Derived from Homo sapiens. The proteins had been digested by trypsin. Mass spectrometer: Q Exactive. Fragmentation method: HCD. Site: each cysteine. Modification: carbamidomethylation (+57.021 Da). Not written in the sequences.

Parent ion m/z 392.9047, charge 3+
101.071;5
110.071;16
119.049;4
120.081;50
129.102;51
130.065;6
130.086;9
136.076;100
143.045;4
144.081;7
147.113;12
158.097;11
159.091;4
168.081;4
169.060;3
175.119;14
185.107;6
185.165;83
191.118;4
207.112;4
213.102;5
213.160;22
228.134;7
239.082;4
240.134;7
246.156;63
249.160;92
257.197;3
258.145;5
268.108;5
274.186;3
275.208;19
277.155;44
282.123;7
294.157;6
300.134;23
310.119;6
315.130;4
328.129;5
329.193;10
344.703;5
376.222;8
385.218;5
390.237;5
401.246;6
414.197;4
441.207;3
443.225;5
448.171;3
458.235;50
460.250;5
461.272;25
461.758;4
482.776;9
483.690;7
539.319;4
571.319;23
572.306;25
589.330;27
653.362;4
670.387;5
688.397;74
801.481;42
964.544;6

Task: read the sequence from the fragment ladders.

At charge 3+, a precursor m/z of 392.9047 gives a neutral mass of 1175.692 Da.

y ions in order from the C-terminus, measured from water plus a proton (19.018):
y1 147.113: +128.095 = K
y2 275.208: +128.095 = K
y ion 461.272: +186.064 = a gap that may be W, or A + D, or E + G (this step gives no order)
y ion 589.330: +128.058 = Q
y ion 688.397: +99.067 = V
y ion 801.481: +113.084 = L/I
y ion 964.544: +163.063 = Y
MH+ minus the last y ion: 212.16 = a gap that may be L/I + V (this step gives no order)

Series: b; read from: N-terminus; start: a proton (1.007):
b2 213.160: +212.153 = a gap that may be L/I + V (this step gives no order)
b3 376.222: +163.062 = Y

The steps fix [gap 212.153]YLVQ[gap 186.064]KK, where a mass stands for residues that they leave open. Mass does not tell L from I, so L stands for either.

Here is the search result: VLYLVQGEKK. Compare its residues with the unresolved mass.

The gap of 212.153 is VL, calculated 212.152.
The gap of 186.064 is GE, calculated 186.064.
Whole peptide: calculated 1175.691 Da, measured 1175.692.

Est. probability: 0.99
Labelled peaks: 101.071 [Q immonium], 129.102 [y1-18], 130.086 [y1-17], 136.076 [Y immonium], 147.113 [y1], 185.165 [a2], 213.160 [b2], 228.134 [int(VQ)], 240.134 [int(EK-18)], 249.160 [int(LY-28)], 257.197 [y2-18], 258.145 [int(EK)], 275.208 [y2], 277.155 [int(LY)], 315.130 [int(QGE)], 344.703 [y6^2+], 376.222 [b3], 390.237 [int(LYL)], 401.246 [y7^2+], 414.197 [int(VQGE)], 443.225 [int(QGEK)], 461.272 [y4], 482.776 [y8^2+], 539.319 [y9^2+], 571.319 [y5-18], 572.306 [y5-17], 589.330 [y5], 670.387 [y6-18], 688.397 [y6], 801.481 [y7], 964.544 [y8]